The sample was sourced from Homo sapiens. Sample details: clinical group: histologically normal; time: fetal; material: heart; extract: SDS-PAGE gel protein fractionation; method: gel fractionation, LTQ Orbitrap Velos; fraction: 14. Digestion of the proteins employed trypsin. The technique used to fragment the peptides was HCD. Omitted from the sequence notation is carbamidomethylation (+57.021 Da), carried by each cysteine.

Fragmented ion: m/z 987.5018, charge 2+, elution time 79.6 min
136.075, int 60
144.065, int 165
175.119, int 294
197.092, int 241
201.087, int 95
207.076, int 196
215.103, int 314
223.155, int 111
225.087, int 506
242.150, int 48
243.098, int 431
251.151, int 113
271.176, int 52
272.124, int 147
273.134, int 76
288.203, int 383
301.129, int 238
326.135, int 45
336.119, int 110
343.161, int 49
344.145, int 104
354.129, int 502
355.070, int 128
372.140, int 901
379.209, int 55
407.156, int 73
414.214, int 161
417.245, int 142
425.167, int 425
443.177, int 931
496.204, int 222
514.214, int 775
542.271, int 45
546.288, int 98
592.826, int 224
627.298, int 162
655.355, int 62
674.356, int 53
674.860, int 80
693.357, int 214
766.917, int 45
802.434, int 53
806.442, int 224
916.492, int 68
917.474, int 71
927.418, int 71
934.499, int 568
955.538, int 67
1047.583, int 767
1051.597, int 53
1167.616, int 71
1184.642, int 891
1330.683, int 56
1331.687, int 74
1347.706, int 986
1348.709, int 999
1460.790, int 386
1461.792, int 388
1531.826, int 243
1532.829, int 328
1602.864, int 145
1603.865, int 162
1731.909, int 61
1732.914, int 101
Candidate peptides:
  [Acetyl]-EAEAAIYHLQLFEELR | very high
PTMs: acetylation on the N-terminus
Elemental formula: C90H136N22O28
Calculated mass: 1972.9894 Da
Bonds covered: 14 of 15
Protein's organism: Homo sapiens
Observed mass: 1972.989 Da
Order not shown by the fragments: E1-A2
Annotation: 1348.709 [y10 iso1] | 1347.706 [y10] | 443.177 [b4] | 372.140 [b3] | 1184.642 [y9] | 514.214 [b5] | 1047.583 [y8] | 934.499 [y7] | 225.087 [b2-H2O] | 354.129 [b3-H2O] | 243.098 [b2] | 425.167 [b4-H2O] | 1461.792 [y11 iso1] | 1460.790 [y11] | 288.203 [y2] | 1532.829 [y12 iso1] | 215.103 [a2] | 175.119 [y1] | 1531.826 [y12] | 301.129 [YH internal] | 592.826 [y9(2+)] | 806.442 [y6] | 496.204 [b5-H2O] | 693.357 [y5] | 144.065 [a1] | 627.298 [b6] | 1603.865 [y13 iso1] | 414.214 [IYH internal] | 272.124 [AEA internal] | 1602.864 [y13] | 417.245 [y3] | 251.151 [HL internal] | 223.155 [HL-CO internal] | 344.145 [a3] | 1732.914 [y14 iso1] | 546.288 [y4] | 201.087 [AE internal] | 674.860 [y10(2+) iso1] | 273.134 [YH-CO internal] | 1331.687 [y10-NH3 iso1] | 927.418 [b8] | 1167.616 [y9-NH3] | 917.474 [y7-NH3] | 916.492 [y7-H2O] | 1731.909 [y14] | 136.075 [imm(Y)] | 1330.683 [y10-NH3] | 379.209 [HLQ internal] | 674.356 [y10(2+)] | 271.176 [y2-NH3] | 343.161 [AEAA internal] | 242.150 [LQ internal] | 542.271 [YHLQ internal]